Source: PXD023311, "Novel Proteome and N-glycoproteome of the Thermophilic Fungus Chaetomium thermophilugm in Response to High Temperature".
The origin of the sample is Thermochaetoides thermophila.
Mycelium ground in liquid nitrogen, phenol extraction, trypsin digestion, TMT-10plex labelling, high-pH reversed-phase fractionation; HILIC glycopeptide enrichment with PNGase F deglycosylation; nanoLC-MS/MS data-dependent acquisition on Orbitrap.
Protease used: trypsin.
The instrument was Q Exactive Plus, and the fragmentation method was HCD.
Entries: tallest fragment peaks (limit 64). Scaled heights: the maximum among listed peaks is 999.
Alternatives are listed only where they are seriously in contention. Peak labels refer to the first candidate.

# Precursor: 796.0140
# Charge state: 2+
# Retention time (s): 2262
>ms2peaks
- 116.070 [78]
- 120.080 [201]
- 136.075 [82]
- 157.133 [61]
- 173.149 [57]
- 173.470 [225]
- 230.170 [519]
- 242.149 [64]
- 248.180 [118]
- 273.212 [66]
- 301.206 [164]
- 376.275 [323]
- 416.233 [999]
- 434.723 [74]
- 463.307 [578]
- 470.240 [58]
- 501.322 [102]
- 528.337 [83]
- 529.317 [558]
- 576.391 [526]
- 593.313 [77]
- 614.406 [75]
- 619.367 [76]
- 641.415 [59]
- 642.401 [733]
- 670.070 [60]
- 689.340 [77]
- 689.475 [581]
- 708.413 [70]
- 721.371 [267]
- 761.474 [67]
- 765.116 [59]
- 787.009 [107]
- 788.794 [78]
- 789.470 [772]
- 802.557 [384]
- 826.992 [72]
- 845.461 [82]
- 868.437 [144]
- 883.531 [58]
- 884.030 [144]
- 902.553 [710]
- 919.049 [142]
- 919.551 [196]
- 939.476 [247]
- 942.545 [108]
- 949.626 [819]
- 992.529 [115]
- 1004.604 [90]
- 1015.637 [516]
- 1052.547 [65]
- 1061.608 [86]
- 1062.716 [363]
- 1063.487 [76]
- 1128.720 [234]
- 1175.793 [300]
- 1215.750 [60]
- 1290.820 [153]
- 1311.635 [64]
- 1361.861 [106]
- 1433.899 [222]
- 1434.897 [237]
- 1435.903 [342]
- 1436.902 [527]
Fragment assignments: y(1) +K[TMT6plex] 376.28 | y(2) +S 463.31 | y(3) +L 576.39 | y(4) +I 689.48 | y(5) +I 802.56 | y(6) +F 949.63 | y(7) +I 1062.72 | y(8) +I 1175.79 | y(9) +D 1290.82 | b(1) +[TMT6plex]-A 301.21 | b(2) +D 416.23 | b(3) +I 529.32 | b(4) +I 642.40 | b(5) +F 789.47 | b(6) +I 902.55 | b(7) +I 1015.64 | b(8) +L 1128.72 | b(9) +S 1215.75 | a(1) 273.21 | a(3) 501.32 | a(4) 614.41 | a(5) 761.47 | prec-H2O++ 787.01 | imm F 120.08 | intact tag 230.17
What it could be:
1. [TMT6plex]-ADIIFIILSK[TMT6plex] | 0.99
PTMs: a TMT 6/10/11-plex tag on the N-terminus and a TMT 6/10/11-plex tag on K10
Precursor error: -1.7 ppm
Explained intensity: 67%
Bonds covered: 9 of 9
Protein match: 6-phosphogluconate dehydrogenase NADP-binding domain-containing protein (CTHT_0032980, G0S5H5)
Neutral mass: 1590.013 Da
Residues whose order the peaks leave open: none